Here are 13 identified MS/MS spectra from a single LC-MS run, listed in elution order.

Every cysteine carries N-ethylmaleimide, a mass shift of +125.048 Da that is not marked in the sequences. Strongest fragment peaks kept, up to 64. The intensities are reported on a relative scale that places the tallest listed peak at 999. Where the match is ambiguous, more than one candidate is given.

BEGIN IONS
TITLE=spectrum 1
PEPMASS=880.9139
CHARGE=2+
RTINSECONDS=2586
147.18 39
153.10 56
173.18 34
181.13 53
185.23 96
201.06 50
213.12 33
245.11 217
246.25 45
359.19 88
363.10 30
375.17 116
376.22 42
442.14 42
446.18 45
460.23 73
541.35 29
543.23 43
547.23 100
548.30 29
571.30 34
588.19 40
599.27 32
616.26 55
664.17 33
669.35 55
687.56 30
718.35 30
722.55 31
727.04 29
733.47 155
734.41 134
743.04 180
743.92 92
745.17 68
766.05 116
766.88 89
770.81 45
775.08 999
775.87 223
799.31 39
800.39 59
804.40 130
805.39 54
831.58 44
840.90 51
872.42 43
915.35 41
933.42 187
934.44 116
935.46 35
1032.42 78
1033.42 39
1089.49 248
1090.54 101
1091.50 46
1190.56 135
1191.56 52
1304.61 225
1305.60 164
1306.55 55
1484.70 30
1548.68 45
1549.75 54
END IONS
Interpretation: VLPM[Oxidation]NTGVEAGETACK
Confidence: 0.99
Annotation: 147.18 is y1; 185.23 is a2; 213.12 is b2; 375.17 is y2; 376.22 is y2+i; 446.18 is y3; 543.23 is a5; 547.23 is y4; 548.30 is y4+i; 571.30 is b5; 733.47 is y6; 766.05 is y14-H2O^2; 775.08 is y14^2; 800.39 is a8; 804.40 is y7; 805.39 is y7+i; 831.58 is y15^2; 915.35 is y8-H2O; 933.42 is y8; 934.44 is y8+i; 1032.42 is y9; 1033.42 is y9+i; 1089.49 is y10; 1090.54 is y10+i; 1190.56 is y11; 1191.56 is y11+i; 1304.61 is y12; 1305.60 is y12+i; 1548.68 is y14; 1549.75 is y14+i

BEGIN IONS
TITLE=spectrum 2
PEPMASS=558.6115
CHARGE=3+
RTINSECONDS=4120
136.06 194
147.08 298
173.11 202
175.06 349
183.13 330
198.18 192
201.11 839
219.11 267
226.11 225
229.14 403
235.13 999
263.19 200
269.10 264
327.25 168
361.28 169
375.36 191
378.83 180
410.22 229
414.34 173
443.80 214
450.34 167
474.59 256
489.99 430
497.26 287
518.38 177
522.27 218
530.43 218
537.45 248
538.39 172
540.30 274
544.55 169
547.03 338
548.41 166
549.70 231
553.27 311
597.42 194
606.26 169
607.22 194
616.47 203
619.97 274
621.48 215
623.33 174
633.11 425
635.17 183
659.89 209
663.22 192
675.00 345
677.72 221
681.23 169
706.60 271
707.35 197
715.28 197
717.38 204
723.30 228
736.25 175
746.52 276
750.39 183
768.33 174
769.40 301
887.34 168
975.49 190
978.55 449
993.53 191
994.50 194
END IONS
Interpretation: DFM[Oxidation]ATNPEHLEILK
Confidence: 0.98
Annotation: 147.08 is y1; 235.13 is a2; 263.19 is b2; 410.22 is b3; 489.99 is y8^2; 530.43 is b9^2; 547.03 is y9^2; 597.42 is y10^2 or y5-H2O; 633.11 is y11^2; 706.60 is y12^2; 978.55 is y8

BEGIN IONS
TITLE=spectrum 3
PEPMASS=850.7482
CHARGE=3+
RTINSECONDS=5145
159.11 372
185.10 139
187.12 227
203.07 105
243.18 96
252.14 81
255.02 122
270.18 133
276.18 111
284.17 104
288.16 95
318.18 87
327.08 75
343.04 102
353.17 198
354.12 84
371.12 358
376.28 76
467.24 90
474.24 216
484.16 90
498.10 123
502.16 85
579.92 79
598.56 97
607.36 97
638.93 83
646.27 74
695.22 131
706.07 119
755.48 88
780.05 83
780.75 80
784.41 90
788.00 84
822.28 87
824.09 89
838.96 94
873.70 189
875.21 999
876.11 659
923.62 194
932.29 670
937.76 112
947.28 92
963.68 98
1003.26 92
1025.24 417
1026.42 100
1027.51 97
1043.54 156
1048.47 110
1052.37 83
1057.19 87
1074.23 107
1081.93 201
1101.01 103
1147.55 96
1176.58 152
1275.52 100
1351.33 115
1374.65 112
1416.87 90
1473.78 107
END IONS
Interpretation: GETTLWNPGCDHAGIATQVVVEK
Confidence: 0.90
Annotation: 159.11 is immonium W; 187.12 is b2; 270.18 is b3-H2O; 276.18 is y2; 288.16 is b3; 371.12 is b4-H2O; 474.24 is y4; 502.16 is b5; 784.41 is b7-H2O or y7-H2O; 873.70 is y8; 875.21 is y16^2 or b16^2; 932.29 is y17^2; 1025.24 is y18^2; 1043.54 is y10; 1081.93 is y19^2

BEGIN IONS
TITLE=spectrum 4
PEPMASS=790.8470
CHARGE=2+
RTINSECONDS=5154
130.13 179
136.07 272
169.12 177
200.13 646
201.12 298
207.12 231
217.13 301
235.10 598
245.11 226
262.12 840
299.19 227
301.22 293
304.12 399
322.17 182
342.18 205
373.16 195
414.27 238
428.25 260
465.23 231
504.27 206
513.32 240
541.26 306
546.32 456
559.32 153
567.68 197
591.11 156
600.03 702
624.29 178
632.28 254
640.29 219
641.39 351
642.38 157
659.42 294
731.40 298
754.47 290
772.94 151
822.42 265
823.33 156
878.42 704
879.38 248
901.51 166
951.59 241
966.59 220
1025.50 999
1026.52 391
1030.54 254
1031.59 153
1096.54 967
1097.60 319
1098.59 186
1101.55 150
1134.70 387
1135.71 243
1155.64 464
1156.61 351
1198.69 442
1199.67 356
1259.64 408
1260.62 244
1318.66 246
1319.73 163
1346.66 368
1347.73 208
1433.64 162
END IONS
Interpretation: M[Oxidation]SSYAFFVQTCR
Confidence: 0.99
Annotation: 136.07 is immonium Y; 207.12 is a2; 217.13 is b2-H2O; 235.10 is b2; 304.12 is b3-H2O; 322.17 is b3; 504.27 is y3; 513.32 is y7^2; 632.28 is y4; 731.40 is y5; 878.42 is y6; 879.38 is y6+i; 1025.50 is y7; 1026.52 is y7+i; 1096.54 is y8; 1097.60 is y8+i; 1259.64 is y9; 1260.62 is y9+i; 1346.66 is y10; 1347.73 is y10+i; 1433.64 is y11

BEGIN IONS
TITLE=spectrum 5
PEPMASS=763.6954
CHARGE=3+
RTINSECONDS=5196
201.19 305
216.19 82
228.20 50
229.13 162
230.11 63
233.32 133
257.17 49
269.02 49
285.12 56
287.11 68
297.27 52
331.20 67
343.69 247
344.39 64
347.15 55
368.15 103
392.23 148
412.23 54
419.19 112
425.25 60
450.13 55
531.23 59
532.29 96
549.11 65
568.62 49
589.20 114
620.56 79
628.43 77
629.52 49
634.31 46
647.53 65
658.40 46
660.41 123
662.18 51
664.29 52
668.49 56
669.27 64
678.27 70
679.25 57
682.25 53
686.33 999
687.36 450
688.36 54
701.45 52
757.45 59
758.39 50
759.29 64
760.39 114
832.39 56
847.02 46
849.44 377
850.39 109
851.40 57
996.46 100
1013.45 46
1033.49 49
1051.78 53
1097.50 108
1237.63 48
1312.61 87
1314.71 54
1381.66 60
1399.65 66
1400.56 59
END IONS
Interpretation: DLYANTVLSGGTTM[Oxidation]YPDIADR
Confidence: 0.99
Annotation: 201.19 is a2; 229.13 is b2; 343.69 is y6^2; 392.23 is b3; 425.25 is y7^2; 589.20 is y5; 628.43 is y11^2; 647.53 is b13^2; 660.41 is b6-H2O; 678.27 is b6; 686.33 is y6; 687.36 is y6+i; 759.29 is b7-H2O; 760.39 is b7-NH3; 832.39 is y7-NH3; 849.44 is y7; 850.39 is y7+i; 996.46 is y8; 1097.50 is y9; 1312.61 is y12; 1381.66 is y13-H2O; 1399.65 is y13; 1400.56 is y13+i

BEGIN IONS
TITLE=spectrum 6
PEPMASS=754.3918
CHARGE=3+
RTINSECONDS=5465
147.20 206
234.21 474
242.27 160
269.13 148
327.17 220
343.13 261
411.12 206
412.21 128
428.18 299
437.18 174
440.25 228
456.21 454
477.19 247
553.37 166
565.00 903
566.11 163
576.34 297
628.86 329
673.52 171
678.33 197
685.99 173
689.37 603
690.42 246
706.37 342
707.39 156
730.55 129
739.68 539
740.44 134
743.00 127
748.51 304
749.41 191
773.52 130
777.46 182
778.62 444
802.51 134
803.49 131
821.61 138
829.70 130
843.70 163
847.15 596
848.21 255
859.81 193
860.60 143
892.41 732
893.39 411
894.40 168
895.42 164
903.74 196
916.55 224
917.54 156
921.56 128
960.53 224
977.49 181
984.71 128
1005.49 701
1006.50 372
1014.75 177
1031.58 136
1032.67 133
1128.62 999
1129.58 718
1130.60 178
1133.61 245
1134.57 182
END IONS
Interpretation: CNILHADIKPDNILVNESK
Confidence: 0.99
Annotation: 147.20 is y1; 234.21 is y2; 343.13 is b2; 428.18 is a3; 456.21 is b3; 477.19 is y4; 565.00 is y10^2; 576.34 is y5; 628.86 is y11^2; 673.52 is b11^2; 689.37 is y6; 690.42 is y6+i; 706.37 is b5; 707.39 is b5+i; 730.55 is b12^2; 743.00 is y13^2; 748.51 is precursor-H2O^3; 777.46 is b6; 778.62 is y14^2; 802.51 is y7; 843.70 is b14^2; 847.15 is y15^2; 892.41 is b7; 893.39 is b7+i; 903.74 is y16^2; 916.55 is y8; 917.54 is y8+i; 960.53 is y17^2; 977.49 is a8; 1005.49 is b8; 1006.50 is b8+i; 1014.75 is b17^2; 1031.58 is y9; 1128.62 is y10; 1129.58 is y10+i; 1133.61 is b9; 1134.57 is b9+i

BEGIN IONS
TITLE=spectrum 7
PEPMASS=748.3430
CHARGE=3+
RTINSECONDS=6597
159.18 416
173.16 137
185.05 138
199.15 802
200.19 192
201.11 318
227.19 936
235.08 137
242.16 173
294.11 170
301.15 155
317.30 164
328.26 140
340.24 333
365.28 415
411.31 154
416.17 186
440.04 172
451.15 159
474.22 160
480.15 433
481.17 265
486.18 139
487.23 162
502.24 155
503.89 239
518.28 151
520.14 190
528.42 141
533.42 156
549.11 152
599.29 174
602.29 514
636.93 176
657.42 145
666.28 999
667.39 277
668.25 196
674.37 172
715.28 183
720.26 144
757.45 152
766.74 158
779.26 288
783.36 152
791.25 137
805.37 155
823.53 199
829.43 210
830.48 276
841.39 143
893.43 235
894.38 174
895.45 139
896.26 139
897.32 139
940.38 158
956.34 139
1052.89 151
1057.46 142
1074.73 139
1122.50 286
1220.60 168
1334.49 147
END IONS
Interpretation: LLLAGYDDFNCNIWDAM[Oxidation]K
Confidence: 0.99
Annotation: 159.18 is immonium W; 199.15 is a2; 227.19 is b2; 294.11 is y2; 340.24 is b3; 365.28 is y3; 411.31 is b4; 480.15 is y4; 666.28 is y5; 667.39 is y5+i; 779.26 is y6; 893.43 is y7; 940.38 is b15^2; 1122.50 is b10

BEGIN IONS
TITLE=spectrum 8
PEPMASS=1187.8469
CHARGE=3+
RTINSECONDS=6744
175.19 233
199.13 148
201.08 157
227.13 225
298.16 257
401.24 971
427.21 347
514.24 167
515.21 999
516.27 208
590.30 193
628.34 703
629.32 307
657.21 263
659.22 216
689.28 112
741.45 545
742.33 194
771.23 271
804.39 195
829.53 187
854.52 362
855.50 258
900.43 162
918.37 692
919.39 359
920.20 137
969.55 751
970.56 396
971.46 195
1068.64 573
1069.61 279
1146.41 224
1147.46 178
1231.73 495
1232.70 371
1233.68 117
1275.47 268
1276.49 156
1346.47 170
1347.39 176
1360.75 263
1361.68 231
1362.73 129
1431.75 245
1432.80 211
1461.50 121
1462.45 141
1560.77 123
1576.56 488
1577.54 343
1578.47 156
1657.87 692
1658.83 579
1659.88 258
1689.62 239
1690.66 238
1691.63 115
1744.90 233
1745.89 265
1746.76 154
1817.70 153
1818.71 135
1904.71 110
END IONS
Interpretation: HDDSSDNFCEADDIQSPEAEYVDLLLNPER
Confidence: 0.99
Annotation: 175.19 is y1; 201.08 is y3^2; 401.24 is y3; 427.21 is a4; 514.24 is a5; 515.21 is y4; 516.27 is y4+i; 628.34 is y5; 629.32 is y5+i; 657.21 is b6; 741.45 is y6; 742.33 is y6+i; 771.23 is b7; 829.53 is y14^2; 854.52 is y7; 900.43 is b15-H2O^2 or b8-H2O; 918.37 is b8; 919.39 is b8+i; 969.55 is y8; 970.56 is y8+i; 1068.64 is y9; 1069.61 is y9+i; 1146.41 is b9; 1147.46 is b9+i; 1231.73 is y10; 1232.70 is y10+i; 1275.47 is b10; 1276.49 is b10+i; 1346.47 is b11; 1347.39 is b11+i; 1360.75 is y11; 1361.68 is y11+i; 1431.75 is y12; 1432.80 is y12+i; 1461.50 is b12; 1560.77 is y13; 1576.56 is b13; 1577.54 is b13+i; 1657.87 is y14; 1658.83 is y14+i; 1689.62 is b14; 1690.66 is b14+i; 1744.90 is y15; 1745.89 is y15+i; 1817.70 is b15; 1818.71 is b15+i; 1904.71 is b16

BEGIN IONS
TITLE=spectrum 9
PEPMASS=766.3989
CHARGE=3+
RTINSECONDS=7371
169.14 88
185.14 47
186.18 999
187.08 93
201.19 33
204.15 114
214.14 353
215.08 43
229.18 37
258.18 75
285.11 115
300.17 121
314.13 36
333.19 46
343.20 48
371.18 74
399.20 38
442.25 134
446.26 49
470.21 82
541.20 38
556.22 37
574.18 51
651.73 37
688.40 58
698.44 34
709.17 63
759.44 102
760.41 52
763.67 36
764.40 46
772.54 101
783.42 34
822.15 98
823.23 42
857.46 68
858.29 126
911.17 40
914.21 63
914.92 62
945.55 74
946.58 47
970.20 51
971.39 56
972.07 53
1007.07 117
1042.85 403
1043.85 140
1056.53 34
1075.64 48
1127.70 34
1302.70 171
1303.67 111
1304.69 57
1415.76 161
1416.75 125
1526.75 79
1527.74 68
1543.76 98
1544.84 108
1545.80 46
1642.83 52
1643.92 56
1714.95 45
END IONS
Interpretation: NVAADIAVQLCESVANKLEGK
Confidence: 0.99
Annotation: 186.18 is a2 or y2-H2O; 204.15 is y2; 214.14 is b2; 285.11 is b3; 333.19 is y3; 446.26 is y4; 651.73 is y11^2; 688.40 is y6; 759.44 is y7; 760.41 is y7+i; 772.54 is y13^2; 822.15 is y14^2; 857.46 is y15^2; 914.21 is y16^2; 945.55 is y9; 946.58 is y9+i; 971.39 is y17^2; 1007.07 is y18^2; 1042.85 is y19^2; 1056.53 is y10-H2O; 1302.70 is y11; 1303.67 is y11+i; 1415.76 is y12; 1416.75 is y12+i; 1526.75 is y13-NH3; 1527.74 is y13-NH3+i; 1543.76 is y13; 1544.84 is y13+i; 1642.83 is y14; 1643.92 is y14+i

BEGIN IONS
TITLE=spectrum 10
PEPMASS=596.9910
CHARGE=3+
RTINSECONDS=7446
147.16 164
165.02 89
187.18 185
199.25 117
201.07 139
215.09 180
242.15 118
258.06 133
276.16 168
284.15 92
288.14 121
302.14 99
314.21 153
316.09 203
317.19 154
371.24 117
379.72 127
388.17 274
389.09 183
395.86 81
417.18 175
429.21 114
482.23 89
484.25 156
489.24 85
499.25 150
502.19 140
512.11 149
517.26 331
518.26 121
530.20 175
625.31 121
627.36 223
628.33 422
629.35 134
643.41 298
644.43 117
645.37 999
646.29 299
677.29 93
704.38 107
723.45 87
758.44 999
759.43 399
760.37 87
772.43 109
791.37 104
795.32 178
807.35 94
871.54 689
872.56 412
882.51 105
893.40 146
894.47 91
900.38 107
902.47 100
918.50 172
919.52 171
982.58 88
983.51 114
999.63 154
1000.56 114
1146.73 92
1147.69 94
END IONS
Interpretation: ITSCIFQLLQEAGIK
Confidence: 0.99
Annotation: 147.16 is y1; 187.18 is a2; 215.09 is b2; 242.15 is y2-H2O; 284.15 is b3-H2O; 302.14 is b3; 317.19 is y3; 379.72 is y7^2; 388.17 is y4; 499.25 is y5-H2O; 502.19 is a4; 517.26 is y5; 518.26 is y5+i; 530.20 is b4; 625.31 is b5-H2O; 627.36 is y6-H2O; 628.33 is y6-NH3 or b10-H2O^2; 643.41 is b5; 644.43 is b5+i; 645.37 is y6; 646.29 is y6+i; 758.44 is y7; 759.43 is y7+i; 871.54 is y8; 872.56 is y8+i; 918.50 is b7; 982.58 is y9-NH3; 999.63 is y9; 1000.56 is y9+i; 1146.73 is y10

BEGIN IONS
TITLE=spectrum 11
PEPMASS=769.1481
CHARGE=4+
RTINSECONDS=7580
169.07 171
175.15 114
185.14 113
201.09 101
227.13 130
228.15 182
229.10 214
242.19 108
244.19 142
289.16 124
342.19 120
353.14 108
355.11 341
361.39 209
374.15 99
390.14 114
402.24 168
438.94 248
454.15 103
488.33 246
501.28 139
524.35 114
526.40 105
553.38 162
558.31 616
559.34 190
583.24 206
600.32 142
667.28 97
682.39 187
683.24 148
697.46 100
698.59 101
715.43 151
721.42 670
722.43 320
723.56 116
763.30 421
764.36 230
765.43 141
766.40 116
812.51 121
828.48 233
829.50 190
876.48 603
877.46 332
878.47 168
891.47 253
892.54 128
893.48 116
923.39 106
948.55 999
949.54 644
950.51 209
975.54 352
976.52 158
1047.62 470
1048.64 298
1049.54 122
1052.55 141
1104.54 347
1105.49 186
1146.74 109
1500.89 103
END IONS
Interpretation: LM[Oxidation]EPIYLVEIQCPEQVVGGIYGVLNR
Confidence: 0.99
Annotation: 175.15 is y1; 289.16 is y2; 361.39 is y6^2; 390.14 is b3; 402.24 is y3; 438.94 is b7^2; 488.33 is b8^2; 501.28 is y4; 524.35 is y10^2; 558.31 is y5; 559.34 is y5+i; 600.32 is b5; 721.42 is y6; 722.43 is y6+i; 763.30 is b6; 764.36 is b6+i; 876.48 is b7; 877.46 is b7+i; 891.47 is y8 or b14-H2O^2; 948.55 is y9; 949.54 is y9+i; 975.54 is b8; 976.52 is b8+i; 1047.62 is y10; 1048.64 is y10+i; 1104.54 is b9; 1105.49 is b9+i; 1146.74 is y11; 1500.89 is y14

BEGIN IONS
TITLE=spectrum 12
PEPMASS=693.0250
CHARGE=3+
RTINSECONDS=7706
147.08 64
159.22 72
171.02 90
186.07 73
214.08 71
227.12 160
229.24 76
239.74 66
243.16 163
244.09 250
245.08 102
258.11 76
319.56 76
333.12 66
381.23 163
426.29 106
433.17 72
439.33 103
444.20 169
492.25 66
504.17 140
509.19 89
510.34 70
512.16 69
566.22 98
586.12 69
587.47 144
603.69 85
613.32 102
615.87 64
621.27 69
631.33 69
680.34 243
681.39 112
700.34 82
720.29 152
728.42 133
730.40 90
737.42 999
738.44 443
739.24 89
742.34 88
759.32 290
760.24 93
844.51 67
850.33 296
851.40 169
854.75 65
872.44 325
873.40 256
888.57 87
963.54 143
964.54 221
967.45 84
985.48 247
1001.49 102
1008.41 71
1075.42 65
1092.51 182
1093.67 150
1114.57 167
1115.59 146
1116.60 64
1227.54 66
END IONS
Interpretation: DGLSAWELIELIGNGQFSK
Confidence: 0.99
Annotation: 147.08 is y1; 159.22 is immonium W; 258.11 is a3; 381.23 is y3; 444.20 is b5; 492.25 is y4-NH3; 509.19 is y4; 566.22 is y5; 603.69 is y11^2; 680.34 is y6; 681.39 is y6+i; 720.29 is y7-NH3; 737.42 is y7; 738.44 is y7+i; 759.32 is b7; 760.24 is b7+i; 850.33 is y8; 851.40 is y8+i; 872.44 is b8; 963.54 is y9; 967.45 is b9-H2O; 985.48 is b9; 1092.51 is y10; 1093.67 is y10+i; 1114.57 is b10; 1115.59 is b10+i; 1227.54 is b11

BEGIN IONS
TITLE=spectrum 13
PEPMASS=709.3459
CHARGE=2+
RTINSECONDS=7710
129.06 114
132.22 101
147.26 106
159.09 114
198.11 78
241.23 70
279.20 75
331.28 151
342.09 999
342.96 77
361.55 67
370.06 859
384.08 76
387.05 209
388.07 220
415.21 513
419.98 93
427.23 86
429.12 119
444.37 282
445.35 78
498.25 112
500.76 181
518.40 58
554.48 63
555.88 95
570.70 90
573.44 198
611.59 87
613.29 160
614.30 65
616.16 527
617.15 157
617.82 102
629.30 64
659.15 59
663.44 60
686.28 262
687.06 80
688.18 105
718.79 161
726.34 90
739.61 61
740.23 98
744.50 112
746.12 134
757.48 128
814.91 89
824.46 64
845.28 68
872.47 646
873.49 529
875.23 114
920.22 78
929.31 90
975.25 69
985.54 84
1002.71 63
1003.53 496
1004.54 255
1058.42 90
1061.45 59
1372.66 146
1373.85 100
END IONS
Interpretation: CWMDALELALK
Confidence: 0.99
Annotation: 129.06 is y1-H2O; 147.26 is y1; 159.09 is immonium W; 331.28 is y3; 387.05 is a2; 415.21 is b2; 427.23 is y4-NH3; 444.37 is y4; 445.35 is y4+i; 573.44 is y5; 739.61 is y7-H2O; 757.48 is y7; 845.28 is b6; 872.47 is y8; 985.54 is y9-H2O; 1003.53 is y9; 1004.54 is y9+i

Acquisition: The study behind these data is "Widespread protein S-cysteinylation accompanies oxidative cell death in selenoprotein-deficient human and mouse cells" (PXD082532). Species listed for the study: Homo sapiens and Mus musculus. Recorded for this sample: extract: in-gel tryptic digest. Digestion of the proteins employed trypsin. MS/MS on Orbitrap Fusion Lumos, fragmentation by HCD. Fragment m/z values are accurate only to about 0.5.